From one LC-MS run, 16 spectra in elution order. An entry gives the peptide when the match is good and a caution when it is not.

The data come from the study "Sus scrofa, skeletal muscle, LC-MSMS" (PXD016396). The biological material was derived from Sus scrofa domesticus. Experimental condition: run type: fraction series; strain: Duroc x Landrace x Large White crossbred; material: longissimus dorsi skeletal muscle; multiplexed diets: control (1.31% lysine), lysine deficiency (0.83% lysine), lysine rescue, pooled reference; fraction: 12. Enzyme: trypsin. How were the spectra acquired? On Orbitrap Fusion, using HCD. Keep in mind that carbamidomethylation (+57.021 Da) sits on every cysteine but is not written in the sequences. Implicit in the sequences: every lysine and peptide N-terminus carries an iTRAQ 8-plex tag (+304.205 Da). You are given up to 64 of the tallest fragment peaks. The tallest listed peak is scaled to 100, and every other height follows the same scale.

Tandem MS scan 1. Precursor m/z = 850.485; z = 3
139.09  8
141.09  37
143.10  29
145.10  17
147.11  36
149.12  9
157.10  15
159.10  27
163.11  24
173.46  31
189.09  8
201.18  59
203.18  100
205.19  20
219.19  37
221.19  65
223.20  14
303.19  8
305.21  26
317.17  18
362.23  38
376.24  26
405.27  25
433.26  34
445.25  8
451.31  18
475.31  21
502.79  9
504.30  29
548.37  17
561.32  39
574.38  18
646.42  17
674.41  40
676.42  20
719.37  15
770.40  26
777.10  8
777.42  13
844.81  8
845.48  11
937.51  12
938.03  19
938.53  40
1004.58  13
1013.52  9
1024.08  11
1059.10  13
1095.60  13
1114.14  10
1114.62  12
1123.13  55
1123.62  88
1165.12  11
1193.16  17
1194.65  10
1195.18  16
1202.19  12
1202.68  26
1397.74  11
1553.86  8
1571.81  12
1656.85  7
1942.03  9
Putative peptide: GAAGLP[Oxidation]GPKGDRGDAGPK
P(correct): 65%
Not ruled out: none found
Assignments:
674.41,b5
938.53,y13(2+)
561.32,b4
362.23,b1
433.26,b2
504.30,b3
405.27,a2
676.42,y4
451.31,y1
548.37,y2
646.42,a5
1004.58,y7
1059.10,y16(2+)
937.51,b14(2+)
502.79,y7(2+)
844.81,parent-NH3(3+)

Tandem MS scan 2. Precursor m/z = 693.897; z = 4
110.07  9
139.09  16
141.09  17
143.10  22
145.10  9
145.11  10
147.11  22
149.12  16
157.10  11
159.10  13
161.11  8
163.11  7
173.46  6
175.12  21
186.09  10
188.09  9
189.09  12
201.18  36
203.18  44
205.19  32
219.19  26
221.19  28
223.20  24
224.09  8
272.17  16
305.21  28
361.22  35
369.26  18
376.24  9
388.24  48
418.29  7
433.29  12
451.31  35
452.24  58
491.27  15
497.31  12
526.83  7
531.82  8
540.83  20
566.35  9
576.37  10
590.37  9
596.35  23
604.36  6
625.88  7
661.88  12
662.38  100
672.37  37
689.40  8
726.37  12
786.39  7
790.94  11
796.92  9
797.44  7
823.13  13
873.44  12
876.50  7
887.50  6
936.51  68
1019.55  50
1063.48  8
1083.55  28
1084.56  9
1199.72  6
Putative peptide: KQQSVAGSADSKPVDVSR with an M+1 precursor
P(correct): 99%
Not ruled out: none found
Assignments:
672.37,y6
361.22,y3
596.35,y8(2+)
175.12,y1
540.83,b4(2+)
369.26,b1(2+)
497.31,b3(2+)
433.29,b2(2+)
790.94,b10(2+)
590.37,b5(2+)
796.92,y13(2+)
689.40,parent-NH3(4+)
531.82,b4-H2O(2+)
625.88,b6(2+)

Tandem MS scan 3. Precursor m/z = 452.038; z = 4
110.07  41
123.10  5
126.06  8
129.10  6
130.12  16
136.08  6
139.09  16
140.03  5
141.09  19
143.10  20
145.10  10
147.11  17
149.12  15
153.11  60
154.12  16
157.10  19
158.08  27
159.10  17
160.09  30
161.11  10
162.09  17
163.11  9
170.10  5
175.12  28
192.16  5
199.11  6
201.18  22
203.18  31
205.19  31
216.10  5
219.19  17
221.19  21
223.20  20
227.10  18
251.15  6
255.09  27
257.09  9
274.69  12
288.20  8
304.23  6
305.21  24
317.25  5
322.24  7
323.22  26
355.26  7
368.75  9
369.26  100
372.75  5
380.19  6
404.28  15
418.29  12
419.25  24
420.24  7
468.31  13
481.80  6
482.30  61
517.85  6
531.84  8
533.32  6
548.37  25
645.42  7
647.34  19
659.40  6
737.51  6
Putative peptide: KPEVPPPK with an M+1 precursor
P(correct): 70%
Not ruled out: KAPASPPPK (20%)
Another sequence also explains some of the peaks.
Assignments (best match):
369.26,b1(2+)
482.30,b3(2+)
323.22,y3(2+)
548.37,y2
274.69,y2(2+)
531.84,b4(2+)
645.42,y3
737.51,b1

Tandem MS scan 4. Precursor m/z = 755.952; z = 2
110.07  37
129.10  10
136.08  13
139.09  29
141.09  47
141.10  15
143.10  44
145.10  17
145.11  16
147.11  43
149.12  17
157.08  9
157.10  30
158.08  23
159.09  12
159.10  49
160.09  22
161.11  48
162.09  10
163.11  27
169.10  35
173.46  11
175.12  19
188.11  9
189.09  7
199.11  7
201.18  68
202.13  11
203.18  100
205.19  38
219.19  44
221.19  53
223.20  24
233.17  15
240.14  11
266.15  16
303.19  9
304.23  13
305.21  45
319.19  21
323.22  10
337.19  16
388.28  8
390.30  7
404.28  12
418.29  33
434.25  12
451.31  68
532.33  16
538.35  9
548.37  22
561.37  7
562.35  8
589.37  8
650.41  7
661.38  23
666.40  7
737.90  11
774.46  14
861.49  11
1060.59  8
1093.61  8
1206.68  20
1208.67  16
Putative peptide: INELSAQK
P(correct): 60%
Not ruled out: none found
Assignments:
451.31,y1
418.29,b1
661.38,b3
532.33,b2
774.46,b4
861.49,b5
1060.59,b7
562.35,y2-NH3
1093.61,y7
390.30,a1
650.41,y3

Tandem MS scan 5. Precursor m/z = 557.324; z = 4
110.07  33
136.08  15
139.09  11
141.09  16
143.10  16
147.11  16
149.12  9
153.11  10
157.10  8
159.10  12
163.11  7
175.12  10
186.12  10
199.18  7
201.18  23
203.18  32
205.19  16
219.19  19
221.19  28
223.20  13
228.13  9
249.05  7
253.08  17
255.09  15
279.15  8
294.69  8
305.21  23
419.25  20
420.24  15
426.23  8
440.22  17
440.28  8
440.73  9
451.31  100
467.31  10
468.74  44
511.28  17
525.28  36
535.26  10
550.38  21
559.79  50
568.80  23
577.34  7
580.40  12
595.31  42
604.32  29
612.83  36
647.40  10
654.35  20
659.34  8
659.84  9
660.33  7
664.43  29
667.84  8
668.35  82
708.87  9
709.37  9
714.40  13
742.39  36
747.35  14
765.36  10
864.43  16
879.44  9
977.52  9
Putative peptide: NWHHGLSAQILNVK with an M+1 precursor
P(correct): 99%
Not ruled out: none found
Assignments:
451.31,y1
668.35,b9(2+)
559.79,b7-H2O(2+)
468.74,b5(2+)
595.31,b8-H2O(2+)
525.28,b6(2+)
742.39,b3
110.07,imm. H
604.32,b8(2+)
664.43,y3
568.80,b7(2+)
550.38,y2
419.25,b1
440.22,b4(2+)
714.40,a3
647.40,y3-NH3
228.13,internal LN
879.44,b4
659.84,b9-NH3(2+)
659.34,b9-H2O(2+)
577.34,a2

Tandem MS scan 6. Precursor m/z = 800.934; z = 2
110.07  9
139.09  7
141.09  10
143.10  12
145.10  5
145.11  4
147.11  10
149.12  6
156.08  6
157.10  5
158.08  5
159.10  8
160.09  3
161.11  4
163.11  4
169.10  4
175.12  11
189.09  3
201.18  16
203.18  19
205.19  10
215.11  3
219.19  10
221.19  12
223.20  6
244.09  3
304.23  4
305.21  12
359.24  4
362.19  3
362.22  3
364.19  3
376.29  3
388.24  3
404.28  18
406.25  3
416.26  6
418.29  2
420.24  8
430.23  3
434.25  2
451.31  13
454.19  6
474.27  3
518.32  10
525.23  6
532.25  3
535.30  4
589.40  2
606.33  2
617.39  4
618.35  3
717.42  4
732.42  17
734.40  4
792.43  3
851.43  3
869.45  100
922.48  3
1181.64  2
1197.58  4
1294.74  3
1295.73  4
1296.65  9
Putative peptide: VNVDE[Dehydrated]VGGEALGR
P(correct): 45%
Not ruled out: VNVDEVGGE[Dehydrated]ALGR (45%)
The site of the modification is ambiguous.
Assignments (best match):
869.45,y9
404.28,b1
732.42,b4
175.12,y1
518.32,b2
416.26,y4
617.39,b3
1197.58,y12
376.29,a1
792.43,parent-NH3(2+)
244.09,internal GGE
215.11,y2-NH3
851.43,y9-H2O
589.40,a3

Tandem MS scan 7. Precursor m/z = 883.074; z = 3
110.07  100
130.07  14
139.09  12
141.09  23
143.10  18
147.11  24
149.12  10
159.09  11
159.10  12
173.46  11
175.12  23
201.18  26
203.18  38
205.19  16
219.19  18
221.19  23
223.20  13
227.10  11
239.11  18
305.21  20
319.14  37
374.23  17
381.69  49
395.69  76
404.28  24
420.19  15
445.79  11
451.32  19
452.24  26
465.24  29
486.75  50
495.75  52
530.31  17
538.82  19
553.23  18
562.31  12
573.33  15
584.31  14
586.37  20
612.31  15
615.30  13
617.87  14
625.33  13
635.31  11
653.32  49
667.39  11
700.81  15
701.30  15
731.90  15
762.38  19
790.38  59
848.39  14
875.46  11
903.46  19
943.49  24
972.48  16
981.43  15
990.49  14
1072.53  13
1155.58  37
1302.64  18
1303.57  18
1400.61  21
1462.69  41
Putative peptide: TSCHISWAPPENDGGSQVTHY
P(correct): 90%
Not ruled out: none found
Assignments:
110.07,imm. H
395.69,b4(2+)
790.38,b4
495.75,b6(2+)
486.75,b6-H2O(2+)
653.32,b3
319.14,y2
452.24,b5(2+)
1400.61,y13
762.38,a4
903.46,b5
239.11,internal TH
553.23,internal PPEND
972.48,b6-H2O
420.19,y3
700.81,y13(2+)
848.39,y8
990.49,b6
615.30,b8-H2O(2+)
625.33,a3
635.31,b3-H2O
159.09,imm. W
227.10,internal PE

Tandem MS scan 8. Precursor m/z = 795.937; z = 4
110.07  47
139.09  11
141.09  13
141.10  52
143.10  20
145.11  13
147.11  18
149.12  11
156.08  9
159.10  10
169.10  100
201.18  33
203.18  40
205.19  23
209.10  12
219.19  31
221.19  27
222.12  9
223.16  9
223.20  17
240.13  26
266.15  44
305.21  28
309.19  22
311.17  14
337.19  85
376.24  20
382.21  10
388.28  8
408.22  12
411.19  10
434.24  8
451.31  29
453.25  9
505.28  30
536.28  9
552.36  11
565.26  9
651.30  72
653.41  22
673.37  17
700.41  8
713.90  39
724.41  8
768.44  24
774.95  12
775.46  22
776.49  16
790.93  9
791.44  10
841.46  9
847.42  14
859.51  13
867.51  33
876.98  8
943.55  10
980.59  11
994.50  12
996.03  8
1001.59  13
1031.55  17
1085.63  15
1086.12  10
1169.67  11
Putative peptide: ACDPVFKPGPPTN[Deamidated]AHIVDTTK with an M+2 precursor
P(correct): 90%
Not ruled out: none found
Assignments:
651.30,b3
110.07,imm. H
713.90,b7(2+)
867.51,y5
451.31,y1
768.44,y4
653.41,y3
376.24,b1
1031.55,b14(2+)
776.49,internal PVFK
847.42,b5
994.50,b6
980.59,y6
552.36,y2
791.44,b9(2+) M+1
411.19,internal PPTN[Deamidated]
790.93,b9(2+)
565.26,internal PGPPTN[Deamidated]
536.28,b2
996.03,b13(2+)
876.98,y14(2+)

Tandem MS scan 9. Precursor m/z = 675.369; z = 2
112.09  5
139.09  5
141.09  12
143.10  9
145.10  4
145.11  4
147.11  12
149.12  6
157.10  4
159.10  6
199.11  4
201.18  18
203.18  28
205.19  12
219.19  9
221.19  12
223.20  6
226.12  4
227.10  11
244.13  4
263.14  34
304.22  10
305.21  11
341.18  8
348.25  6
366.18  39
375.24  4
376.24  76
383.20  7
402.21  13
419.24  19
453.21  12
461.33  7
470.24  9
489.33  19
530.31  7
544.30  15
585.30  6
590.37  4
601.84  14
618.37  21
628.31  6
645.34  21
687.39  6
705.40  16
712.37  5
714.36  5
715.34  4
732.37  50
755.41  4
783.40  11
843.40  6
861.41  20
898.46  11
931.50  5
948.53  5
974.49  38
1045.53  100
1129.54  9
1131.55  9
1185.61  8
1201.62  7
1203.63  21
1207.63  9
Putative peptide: ALESPERPF
P(correct): 99%
Not ruled out: none found
Assignments:
376.24,b1
732.37,y6
974.49,y8
263.14,y2
618.37,b3
645.34,y5
861.41,y7
419.24,y3
489.33,b2
705.40,b4
544.30,b7(2+)
402.21,y3-NH3
227.10,internal PE
470.24,internal SPER
461.33,a2
383.20,internal PER
628.31,y5-NH3
687.39,b4-H2O
348.25,a1
843.40,y7-H2O
931.50,b6
714.36,y6-H2O
112.09,imm. R-NH3
199.11,internal PE-CO
590.37,a3
715.34,y6-NH3

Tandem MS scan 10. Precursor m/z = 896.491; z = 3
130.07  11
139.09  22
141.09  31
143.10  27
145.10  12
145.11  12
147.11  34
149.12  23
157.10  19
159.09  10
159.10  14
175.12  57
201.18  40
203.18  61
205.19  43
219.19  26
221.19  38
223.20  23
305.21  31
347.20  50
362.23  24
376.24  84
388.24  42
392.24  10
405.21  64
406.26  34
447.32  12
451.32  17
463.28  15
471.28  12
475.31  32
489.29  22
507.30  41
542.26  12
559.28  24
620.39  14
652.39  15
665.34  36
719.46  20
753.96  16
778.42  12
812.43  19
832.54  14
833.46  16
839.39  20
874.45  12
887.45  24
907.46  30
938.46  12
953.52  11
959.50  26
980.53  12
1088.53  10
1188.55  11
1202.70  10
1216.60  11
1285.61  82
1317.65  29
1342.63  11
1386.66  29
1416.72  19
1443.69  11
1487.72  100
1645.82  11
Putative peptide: SSADLEWSPPLKDGGSK with an M+1 precursor
P(correct): 85%
Not ruled out: none found
Assignments:
665.34,b4
907.46,b6
451.32,y1
753.96,y9(2+)
652.39,y4
778.42,b5
159.09,imm. W
392.24,b1

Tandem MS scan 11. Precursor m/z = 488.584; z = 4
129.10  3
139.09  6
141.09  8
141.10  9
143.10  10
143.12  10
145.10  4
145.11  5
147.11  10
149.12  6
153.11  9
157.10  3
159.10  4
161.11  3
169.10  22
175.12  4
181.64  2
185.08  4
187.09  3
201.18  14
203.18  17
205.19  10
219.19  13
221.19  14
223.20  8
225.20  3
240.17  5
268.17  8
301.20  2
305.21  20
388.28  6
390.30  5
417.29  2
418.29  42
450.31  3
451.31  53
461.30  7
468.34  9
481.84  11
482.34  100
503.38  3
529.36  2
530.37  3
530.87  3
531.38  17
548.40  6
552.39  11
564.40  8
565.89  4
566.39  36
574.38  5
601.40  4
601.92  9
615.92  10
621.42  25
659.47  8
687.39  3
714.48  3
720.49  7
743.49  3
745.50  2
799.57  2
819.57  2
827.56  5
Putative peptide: LLKPAVVGIK with an M+1 precursor
P(correct): 99%
Not ruled out: none found
Assignments:
482.34,b3(2+)
451.31,y1
418.29,b1
566.39,b5(2+)
621.42,y3
169.10,internal PA
305.21,tag ion
531.38,b2
615.92,b6(2+)
141.10,internal PA-CO
268.17,internal PAV
564.40,y2
720.49,y4
390.30,a1
601.40,internal KPA
530.87,b4(2+)
157.10,internal VG
129.10,internal VG-CO
503.38,a2
714.48,internal LKPA

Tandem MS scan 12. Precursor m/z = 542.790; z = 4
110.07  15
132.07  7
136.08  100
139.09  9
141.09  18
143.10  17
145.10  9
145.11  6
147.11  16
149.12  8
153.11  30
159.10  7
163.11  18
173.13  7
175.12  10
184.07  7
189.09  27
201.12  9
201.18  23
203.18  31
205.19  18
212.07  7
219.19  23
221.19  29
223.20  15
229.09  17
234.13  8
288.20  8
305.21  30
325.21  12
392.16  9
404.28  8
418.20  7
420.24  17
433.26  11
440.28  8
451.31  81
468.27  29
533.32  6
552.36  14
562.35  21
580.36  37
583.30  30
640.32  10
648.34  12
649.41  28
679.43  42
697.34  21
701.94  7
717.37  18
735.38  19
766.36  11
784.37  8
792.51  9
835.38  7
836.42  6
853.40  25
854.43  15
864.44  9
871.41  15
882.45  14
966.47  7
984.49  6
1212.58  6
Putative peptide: YDGGSSINNYIVEK with an M+1 precursor
P(correct): 95%
Not ruled out: none found
Assignments:
136.08,imm. Y
451.31,y1
679.43,y3
580.36,y2
583.30,b2
468.27,b1
853.40,b6-H2O
562.35,y2-H2O
697.34,b4
229.09,internal NN
871.41,b6
766.36,b5-H2O
640.32,b3
392.16,internal NNY
792.51,y4
201.12,internal SI
784.37,b5
440.28,a1
173.13,internal SI-CO
966.47,b7-H2O
984.49,b7
1212.58,b9

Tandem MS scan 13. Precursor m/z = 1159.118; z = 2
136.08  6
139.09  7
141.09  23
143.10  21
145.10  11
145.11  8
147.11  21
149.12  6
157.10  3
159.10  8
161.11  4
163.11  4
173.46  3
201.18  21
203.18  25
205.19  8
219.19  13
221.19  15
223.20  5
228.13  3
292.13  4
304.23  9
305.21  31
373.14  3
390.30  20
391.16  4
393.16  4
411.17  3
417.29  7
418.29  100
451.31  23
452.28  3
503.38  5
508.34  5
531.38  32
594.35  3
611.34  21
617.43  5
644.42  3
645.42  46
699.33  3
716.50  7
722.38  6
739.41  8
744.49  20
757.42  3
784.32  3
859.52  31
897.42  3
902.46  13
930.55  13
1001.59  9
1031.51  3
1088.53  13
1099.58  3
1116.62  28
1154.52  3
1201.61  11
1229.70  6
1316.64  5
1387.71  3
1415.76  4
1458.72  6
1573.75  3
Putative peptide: ILNVDAADIGEYQCK
P(correct): 99%
Not ruled out: none found
Assignments:
418.29,b1
645.42,b3
531.38,b2
859.52,b5
1116.62,b8
451.31,y1
611.34,y2
744.49,b4
390.30,a1
930.55,b6
1088.53,y6
902.46,y4
1201.61,y7
1001.59,b7
739.41,y3
716.50,a4
136.08,imm. Y
1229.70,b9
722.38,y3-NH3
1458.72,y10
503.38,a2
617.43,a3
1316.64,y8
1415.76,b11
292.13,internal YQ
1031.51,y5
1099.58,b8-NH3
1573.75,y11
228.13,internal LN

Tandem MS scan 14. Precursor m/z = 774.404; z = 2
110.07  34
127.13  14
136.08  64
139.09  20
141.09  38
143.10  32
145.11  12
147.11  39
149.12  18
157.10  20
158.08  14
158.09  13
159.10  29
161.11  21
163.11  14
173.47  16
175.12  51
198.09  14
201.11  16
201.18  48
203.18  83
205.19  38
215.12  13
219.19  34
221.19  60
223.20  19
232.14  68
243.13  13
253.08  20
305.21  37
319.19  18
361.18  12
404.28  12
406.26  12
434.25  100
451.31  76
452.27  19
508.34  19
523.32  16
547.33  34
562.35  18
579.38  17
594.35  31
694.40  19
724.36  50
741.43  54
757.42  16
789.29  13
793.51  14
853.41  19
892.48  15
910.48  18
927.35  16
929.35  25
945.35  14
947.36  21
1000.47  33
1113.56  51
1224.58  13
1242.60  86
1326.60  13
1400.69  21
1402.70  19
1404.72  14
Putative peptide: ELFESYIEGR with an M+1 precursor
P(correct): 99%
Not ruled out: none found
Assignments:
434.25,b1
232.14,y2
136.08,imm. Y
1113.56,y9
175.12,y1
724.36,y6
547.33,b2
1000.47,y8
853.41,y7
694.40,b3
910.48,b5
892.48,b5-H2O
158.09,y1-NH3
215.12,y2-NH3
406.26,a1
361.18,y3

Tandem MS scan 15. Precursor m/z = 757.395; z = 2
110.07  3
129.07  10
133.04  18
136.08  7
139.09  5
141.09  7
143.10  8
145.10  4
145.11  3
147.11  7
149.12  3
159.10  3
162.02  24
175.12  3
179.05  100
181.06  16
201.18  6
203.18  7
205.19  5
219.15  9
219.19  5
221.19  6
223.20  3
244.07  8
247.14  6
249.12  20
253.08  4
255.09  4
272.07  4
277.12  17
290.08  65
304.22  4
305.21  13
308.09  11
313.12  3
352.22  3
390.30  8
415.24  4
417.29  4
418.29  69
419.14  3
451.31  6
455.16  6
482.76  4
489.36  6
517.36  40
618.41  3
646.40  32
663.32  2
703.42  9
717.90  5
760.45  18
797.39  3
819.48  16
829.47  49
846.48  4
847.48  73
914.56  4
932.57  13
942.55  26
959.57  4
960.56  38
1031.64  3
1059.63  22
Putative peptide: LVEGGSIVFEC
P(correct): 99%
Not ruled out: none found
Assignments:
179.05,y1
847.48,b6
418.29,b1
290.08,y2-H2O
829.47,b6-H2O
517.36,b2
960.56,b7
646.40,b3
942.55,b7-H2O
1059.63,b8
249.12,internal FE-CO
760.45,b5
133.04,imm. C(cam)
277.12,internal FE
819.48,a6
932.57,a7
308.09,y2
219.15,internal VF-CO
703.42,b4
390.30,a1
455.16,y3
489.36,a2
247.14,internal VF
1031.64,a8
618.41,a3

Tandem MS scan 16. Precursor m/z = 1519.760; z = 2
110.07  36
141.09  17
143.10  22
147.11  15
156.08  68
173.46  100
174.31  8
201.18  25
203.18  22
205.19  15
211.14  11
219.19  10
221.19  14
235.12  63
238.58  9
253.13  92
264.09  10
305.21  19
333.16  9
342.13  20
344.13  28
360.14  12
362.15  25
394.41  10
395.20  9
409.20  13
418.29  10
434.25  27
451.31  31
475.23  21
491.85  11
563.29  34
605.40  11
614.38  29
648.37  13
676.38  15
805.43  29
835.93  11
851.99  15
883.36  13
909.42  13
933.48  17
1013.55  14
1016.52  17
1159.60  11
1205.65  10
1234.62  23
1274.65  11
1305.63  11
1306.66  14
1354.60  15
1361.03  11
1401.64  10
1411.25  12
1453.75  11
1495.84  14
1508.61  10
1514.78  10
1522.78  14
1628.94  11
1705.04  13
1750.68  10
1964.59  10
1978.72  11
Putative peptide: EEIEQM[Oxidation]FAAFPPDVTGNLDYK
P(correct): 85%
Not ruled out: none found
Assignments:
563.29,b2
451.31,y1
805.43,b4
614.38,y2
434.25,b1
1234.62,b8-CH4SO
305.21,tag ion
933.48,b5
1016.52,b6-CH4SO
676.38,b3
1522.78,y11
1013.55,y6
648.37,a3